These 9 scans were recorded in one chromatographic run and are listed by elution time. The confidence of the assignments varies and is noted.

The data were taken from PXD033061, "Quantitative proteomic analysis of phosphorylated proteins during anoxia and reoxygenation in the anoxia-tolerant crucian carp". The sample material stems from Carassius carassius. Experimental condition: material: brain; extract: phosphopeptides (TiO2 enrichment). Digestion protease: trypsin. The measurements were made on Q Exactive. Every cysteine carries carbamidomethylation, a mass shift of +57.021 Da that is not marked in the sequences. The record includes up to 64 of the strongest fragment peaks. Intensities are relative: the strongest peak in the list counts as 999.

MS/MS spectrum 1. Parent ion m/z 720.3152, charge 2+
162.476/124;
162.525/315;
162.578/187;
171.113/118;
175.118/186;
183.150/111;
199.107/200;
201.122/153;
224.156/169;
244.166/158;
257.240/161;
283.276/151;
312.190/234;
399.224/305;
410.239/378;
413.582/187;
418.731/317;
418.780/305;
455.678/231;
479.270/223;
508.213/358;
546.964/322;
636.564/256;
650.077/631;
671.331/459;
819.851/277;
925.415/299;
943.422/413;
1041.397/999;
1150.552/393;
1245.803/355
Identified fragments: y(2) (244.166), y(4) (508.213), y(9) (1041.397), b(2) (199.107), b(3) (312.190), b(4) (399.224), y(4)-H3PO4 (410.239), y(9)-H3PO4 (943.422), a(2) (171.113), parent-H3PO4^2+ (671.331), int(IS) (201.122)
Top hit: TPISPAPS[Phospho]TPS[Phospho]PK
Assignment confidence: 30%
Next best: TPLSPAPS[Phospho]TPS[Phospho]PK, probability 30%; TPISPAPST[Phospho]PS[Phospho]PK, probability 25%

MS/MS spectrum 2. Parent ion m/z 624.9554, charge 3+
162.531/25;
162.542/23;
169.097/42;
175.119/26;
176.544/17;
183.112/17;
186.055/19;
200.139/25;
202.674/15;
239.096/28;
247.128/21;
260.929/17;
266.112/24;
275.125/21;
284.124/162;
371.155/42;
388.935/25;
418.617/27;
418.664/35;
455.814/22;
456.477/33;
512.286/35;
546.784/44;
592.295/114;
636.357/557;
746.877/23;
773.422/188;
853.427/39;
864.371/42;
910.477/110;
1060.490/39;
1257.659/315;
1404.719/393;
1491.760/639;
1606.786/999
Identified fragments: y(1) (175.119), y(5) (636.357), y(6) (773.422), y(7) (910.477), y(8)^2+ (512.286), y(10) (1257.659), y(11) (1404.719), y(12) (1491.760), y(13) (1606.786), y(14)^2+ (853.427), b(2)-H3PO4 (169.097), b(3)-H3PO4 (284.124), b(4)-H3PO4 (371.155), parent-H3PO4^3+ (592.295), int(HH-CO) (247.128), int(HH) (275.125)
Top hit: S[Phospho]VDSFSFLHHPVHQR
Assignment confidence: 99%

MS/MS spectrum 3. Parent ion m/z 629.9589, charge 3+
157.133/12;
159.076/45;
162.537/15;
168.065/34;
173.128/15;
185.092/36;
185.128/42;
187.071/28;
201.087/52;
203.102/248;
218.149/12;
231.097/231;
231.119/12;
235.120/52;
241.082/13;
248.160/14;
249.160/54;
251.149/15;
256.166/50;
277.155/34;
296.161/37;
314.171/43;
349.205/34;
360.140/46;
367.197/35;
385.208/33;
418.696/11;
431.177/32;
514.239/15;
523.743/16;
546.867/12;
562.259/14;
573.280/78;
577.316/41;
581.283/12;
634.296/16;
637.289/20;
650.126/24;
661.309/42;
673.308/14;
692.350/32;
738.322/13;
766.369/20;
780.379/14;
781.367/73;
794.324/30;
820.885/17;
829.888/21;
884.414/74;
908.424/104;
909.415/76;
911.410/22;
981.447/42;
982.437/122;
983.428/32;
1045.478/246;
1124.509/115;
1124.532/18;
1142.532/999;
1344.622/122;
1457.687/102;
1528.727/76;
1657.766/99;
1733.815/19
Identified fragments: y(2) (248.160), y(3) (349.205), y(5) (577.316), y(6) (692.350), y(8) (908.424), y(9) (1045.478), y(10) (1142.532), y(11)^2+ (637.289), y(12) (1344.622), y(13) (1457.687), y(14) (1528.727), y(15) (1657.766), b(2) (231.097), b(3) (360.140), b(4) (431.177), y(9)-H2O^2+ (514.239), y(10)-H2O (1124.532), y(15)-NH3^2+ (820.885), a(2) (203.102), int(AL-CO) (157.133), int(AL) (185.128), int(EA) (201.087), int(PH) (235.120), int(ALA) (256.166), int(EAL-H2O) (296.161), int(EAL) (314.171), int(EALA) (385.208)
Top hit: TEEALAMPHSEDLDTTK
Assignment confidence: 99%
From protein: Microtubule-associated protein 1B-like isoform X1 (LOC113066880, A0A6P6ME03)

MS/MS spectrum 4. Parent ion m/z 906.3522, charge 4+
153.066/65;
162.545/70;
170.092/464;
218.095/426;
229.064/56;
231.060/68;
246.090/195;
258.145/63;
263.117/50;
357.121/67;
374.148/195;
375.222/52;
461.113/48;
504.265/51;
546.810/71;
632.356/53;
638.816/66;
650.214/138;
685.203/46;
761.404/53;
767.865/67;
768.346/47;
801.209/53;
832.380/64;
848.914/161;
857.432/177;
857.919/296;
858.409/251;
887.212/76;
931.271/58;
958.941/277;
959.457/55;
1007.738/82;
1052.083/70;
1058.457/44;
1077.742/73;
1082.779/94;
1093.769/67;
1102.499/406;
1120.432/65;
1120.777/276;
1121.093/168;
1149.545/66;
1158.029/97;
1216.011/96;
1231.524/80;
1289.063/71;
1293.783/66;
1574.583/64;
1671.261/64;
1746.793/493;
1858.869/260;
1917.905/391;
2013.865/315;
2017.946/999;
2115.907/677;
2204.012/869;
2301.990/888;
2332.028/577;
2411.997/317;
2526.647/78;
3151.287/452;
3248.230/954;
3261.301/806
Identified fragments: y(3) (375.222), y(4) (504.265), y(5) (632.356), y(6) (761.404), y(10)^2+ (638.816), y(12)^2+ (767.865), y(13)^2+ (832.380), y(17) (2115.907), y(17)^2+ (1058.457), y(19) (2301.990), y(20)^2+ (1216.011), b(2) (246.090), b(3) (374.148), y(2)-H2O (258.145), y(14)-H3PO4 (1746.793), y(16)-H3PO4^2+ (958.941), y(17)-H3PO4 (2017.946), y(19)-H3PO4 (2204.012), y(19)-H3PO4^2+ (1102.499), y(22)-H3PO4^2+ (1289.063), y(28)-H3PO4 (3151.287), b(2)-NH3 (229.064), b(3)-NH3 (357.121), b(9)-NH3 (931.271), a(2) (218.095), int(DD) (231.060), int(DDDD) (461.113)
Top hit: NMQGGDDDDDEEGETGLT[Phospho]EEEKEEEEKEVEK
Assignment confidence: 95%
From protein: Synaptotagmin (LOC113050156, A0A6P6K9U6)

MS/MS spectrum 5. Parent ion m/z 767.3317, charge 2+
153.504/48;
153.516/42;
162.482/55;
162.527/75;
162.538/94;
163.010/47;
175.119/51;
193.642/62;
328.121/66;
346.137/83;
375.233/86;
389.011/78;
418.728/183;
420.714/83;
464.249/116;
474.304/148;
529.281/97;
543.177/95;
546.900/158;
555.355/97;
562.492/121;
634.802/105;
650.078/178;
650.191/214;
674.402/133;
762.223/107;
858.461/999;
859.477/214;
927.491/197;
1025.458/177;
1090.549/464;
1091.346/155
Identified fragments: y(1) (175.119), y(3) (375.233), y(4) (474.304), y(8) (858.461), y(9) (1025.458), b(4) (346.137), y(9)-H3PO4 (927.491), y(9)-H3PO4^2+ (464.249), y(10)-H3PO4 (1090.549), b(4)-H2O (328.121)
Top hit: SGNSYS[Phospho]PSAEVLSR
Assignment confidence: 90%
From protein: Zinc finger protein 862-like isoform X1 (LOC113066512, A0A6P6ME17)

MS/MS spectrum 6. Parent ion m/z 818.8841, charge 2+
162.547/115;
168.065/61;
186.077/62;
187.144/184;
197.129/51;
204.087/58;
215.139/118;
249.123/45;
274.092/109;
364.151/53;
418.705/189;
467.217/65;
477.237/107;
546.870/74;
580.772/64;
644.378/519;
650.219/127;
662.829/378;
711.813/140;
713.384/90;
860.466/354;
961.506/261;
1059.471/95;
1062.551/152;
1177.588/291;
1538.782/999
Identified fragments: y(6) (644.378), y(9) (1059.471), y(10)^2+ (580.772), y(12)^2+ (711.813), b(2) (215.139), b(4) (477.237), y(7)-H3PO4 (713.384), y(8)-H3PO4 (860.466), y(9)-H3PO4 (961.506), y(10)-H3PO4 (1062.551), y(11)-H3PO4 (1177.588), y(12)-H3PO4^2+ (662.829), b(2)-H2O (197.129), a(2) (187.144), int(TF) (249.123), int(TFD) (364.151)
Top hit: LTFDTTFS[Phospho]PNTGKK
Assignment confidence: 99%

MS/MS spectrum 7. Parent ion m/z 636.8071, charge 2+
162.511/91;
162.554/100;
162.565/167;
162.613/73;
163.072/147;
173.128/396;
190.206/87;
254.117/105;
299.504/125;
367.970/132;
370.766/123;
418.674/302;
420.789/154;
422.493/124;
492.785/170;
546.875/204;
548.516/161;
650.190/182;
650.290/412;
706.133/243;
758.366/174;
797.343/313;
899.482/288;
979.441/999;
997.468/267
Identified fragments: y(2) (163.072), b(7) (797.343), b(9) (997.468), b(9)-H3PO4 (899.482), b(9)-H2O (979.441)
Top hit: AKDS[Phospho]TTILSIGS
Assignment confidence: 45%
Next best: AKDST[Phospho]TILSIGS, probability 30%; AKDSTT[Phospho]ILSIGS, probability 15%
From protein: Prosaposin receptor GPR37L1-like (LOC113069944, A0A6P6MRH7)

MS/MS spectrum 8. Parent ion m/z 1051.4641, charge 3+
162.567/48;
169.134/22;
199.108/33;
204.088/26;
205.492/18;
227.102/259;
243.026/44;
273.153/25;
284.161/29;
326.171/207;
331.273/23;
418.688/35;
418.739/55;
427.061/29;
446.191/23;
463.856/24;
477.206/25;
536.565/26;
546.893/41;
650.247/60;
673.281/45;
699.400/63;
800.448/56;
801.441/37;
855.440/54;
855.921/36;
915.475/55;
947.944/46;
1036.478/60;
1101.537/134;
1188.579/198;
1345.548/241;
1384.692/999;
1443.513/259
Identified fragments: y(6) (699.400), y(7) (800.448), y(8) (915.475), y(10) (1101.537), y(11) (1188.579), y(13) (1384.692), y(16)^2+ (855.440), b(14) (1443.513), b(14)-H3PO4 (1345.548), b(14)-H3PO4^2+ (673.281), int(TP) (199.108), int(PE) (227.102), int(PVS) (284.161), int(VPE) (326.171)
Top hit: DGAS[Phospho]DNETKSDSGVPEVPVSADDTPEVLNK
Assignment confidence: 20%
Next best: DGASDNETKSDS[Phospho]GVPEVPVSADDTPEVLNK, probability 15%; DGASDNETKS[Phospho]DSGVPEVPVSADDTPEVLNK, probability 15%; DGASDNET[Phospho]KSDSGVPEVPVSADDTPEVLNK, probability 10%; anything else, probability 40%

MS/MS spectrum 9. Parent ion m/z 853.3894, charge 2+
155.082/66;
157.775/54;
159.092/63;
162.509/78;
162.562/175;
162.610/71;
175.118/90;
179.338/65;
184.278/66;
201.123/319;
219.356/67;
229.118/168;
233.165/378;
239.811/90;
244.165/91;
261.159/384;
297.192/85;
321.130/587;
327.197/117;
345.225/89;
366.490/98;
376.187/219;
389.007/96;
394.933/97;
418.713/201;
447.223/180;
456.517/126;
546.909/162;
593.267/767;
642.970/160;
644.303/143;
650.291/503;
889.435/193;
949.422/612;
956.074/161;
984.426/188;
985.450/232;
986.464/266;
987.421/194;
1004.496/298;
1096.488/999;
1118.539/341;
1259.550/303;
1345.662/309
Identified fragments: y(9) (949.422), y(10) (1096.488), b(2) (229.118), b(3) (376.187), b(4) (447.223), b(11) (1259.550), a(2) (201.123)
Top hit: DIFAYFSGDKDDQGK
Assignment confidence: 90%
From protein: Thioredoxin domain-containing protein 17 (LOC113058261, A0A6P6LDX7)